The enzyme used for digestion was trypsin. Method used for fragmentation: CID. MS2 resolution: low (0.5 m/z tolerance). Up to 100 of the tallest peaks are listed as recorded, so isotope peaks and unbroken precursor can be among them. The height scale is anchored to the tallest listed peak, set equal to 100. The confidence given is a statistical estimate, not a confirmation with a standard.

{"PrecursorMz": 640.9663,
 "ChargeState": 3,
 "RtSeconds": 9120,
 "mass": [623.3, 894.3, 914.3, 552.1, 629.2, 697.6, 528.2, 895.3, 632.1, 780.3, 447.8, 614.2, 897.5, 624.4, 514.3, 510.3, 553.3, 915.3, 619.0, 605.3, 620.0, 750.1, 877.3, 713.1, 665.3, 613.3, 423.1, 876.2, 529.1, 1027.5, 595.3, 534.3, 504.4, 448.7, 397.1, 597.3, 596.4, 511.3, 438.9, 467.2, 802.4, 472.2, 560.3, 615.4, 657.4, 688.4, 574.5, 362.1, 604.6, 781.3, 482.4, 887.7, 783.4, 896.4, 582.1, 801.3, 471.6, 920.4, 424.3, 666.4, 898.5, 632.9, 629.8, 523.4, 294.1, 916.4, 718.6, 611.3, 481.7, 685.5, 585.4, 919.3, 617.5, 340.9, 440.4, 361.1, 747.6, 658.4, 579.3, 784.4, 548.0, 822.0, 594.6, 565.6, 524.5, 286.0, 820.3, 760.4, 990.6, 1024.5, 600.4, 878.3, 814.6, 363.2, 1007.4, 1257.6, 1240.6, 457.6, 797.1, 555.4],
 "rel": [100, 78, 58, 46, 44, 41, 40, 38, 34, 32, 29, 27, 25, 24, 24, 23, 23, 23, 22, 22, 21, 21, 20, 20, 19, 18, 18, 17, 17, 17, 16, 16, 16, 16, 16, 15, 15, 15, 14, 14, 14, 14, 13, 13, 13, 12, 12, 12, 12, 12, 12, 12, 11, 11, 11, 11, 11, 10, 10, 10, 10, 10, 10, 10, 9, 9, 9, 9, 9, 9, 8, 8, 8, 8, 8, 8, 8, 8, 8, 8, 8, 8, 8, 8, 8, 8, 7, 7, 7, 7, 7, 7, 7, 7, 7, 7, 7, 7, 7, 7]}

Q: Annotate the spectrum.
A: 294.1 -> y2 | 423.1 -> y3 | 447.8 -> y7++ | 457.6 -> b9++ | 504.4 -> y8++ | 514.3 -> b10++ | 528.2 -> b5 | 529.1 -> b5 iso1 | 552.1 -> y4 | 629.2 -> b12++ | 632.9 -> y11++ | 665.3 -> y5 | 666.4 -> y5 iso1 | 685.5 -> b13++ | 697.6 -> y12++ | 780.3 -> y6 | 781.3 -> y6 iso1 | 801.3 -> b8 | 877.3 -> y7-NH3 | 878.3 -> y7-NH3 iso1 | 894.3 -> y7 | 895.3 -> y7 iso1 | 914.3 -> b9 | 915.3 -> b9 iso1 | 1007.4 -> y8 | 1027.5 -> b10

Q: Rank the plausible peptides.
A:
- ADNNLEGSLLNDIEEM(+15.99)K: 0.99

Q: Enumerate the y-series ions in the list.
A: y2, y3, y4, y5, y6, y7, y8, y11 and y12.

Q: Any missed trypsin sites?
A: Missed sites: 0.

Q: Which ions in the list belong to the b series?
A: b5, b8, b9, b10, b12 and b13.